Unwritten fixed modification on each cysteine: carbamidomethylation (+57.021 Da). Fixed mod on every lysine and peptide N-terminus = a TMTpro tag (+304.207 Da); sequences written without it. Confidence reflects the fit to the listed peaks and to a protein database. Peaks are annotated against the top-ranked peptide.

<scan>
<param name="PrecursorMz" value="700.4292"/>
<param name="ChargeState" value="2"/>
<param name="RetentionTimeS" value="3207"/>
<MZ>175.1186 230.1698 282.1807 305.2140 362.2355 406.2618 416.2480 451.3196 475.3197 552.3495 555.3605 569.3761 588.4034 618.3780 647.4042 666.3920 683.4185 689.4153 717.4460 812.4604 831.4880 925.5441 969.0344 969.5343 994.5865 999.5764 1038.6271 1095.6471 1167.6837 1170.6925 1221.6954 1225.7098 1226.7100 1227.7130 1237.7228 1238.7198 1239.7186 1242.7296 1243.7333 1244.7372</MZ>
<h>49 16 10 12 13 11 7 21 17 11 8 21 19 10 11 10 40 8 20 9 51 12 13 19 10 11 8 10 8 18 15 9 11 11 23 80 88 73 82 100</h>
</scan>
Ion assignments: [(831.4880, "b5"), (175.1186, "y1"), (683.4185, "y6"), (569.3761, "y5"), (717.4460, "b4"), (588.4034, "b3"), (475.3197, "b2"), (362.2355, "b1"), (305.2140, "intact tag"), (925.5441, "y8"), (999.5764, "b7"), (552.3495, "y5-NH3"), (282.1807, "internal-PAL"), (666.3920, "y6-NH3"), (812.4604, "y7"), (1038.6271, "y9")]
Putative IDs:
1) GLIENPALLR (confidence 0.99)
Modifications: only the fixed ones | Bonds covered: 7 of 9 | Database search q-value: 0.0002 | Protein: NADH dehydrogenase [ubiquinone] 1 beta subcomplex subunit 4 (NDUFB4, O95168) | Protein's organism: Homo sapiens | Neutral mass: 1398.844 Da

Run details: The analysed material came from Homo sapiens. Experimental condition: strain: SK-N-BE(2)C; material: cells; medium: DMEM with 10% fetal bovine serum; mixed conditions: Regorafenib vs DMSO vehicle, DHODH shRNA knockdown vs LacZ control; fraction: fraction 7. The digesting enzyme was trypsin. Fragment spectra were generated by HCD and measured on Orbitrap Fusion Lumos.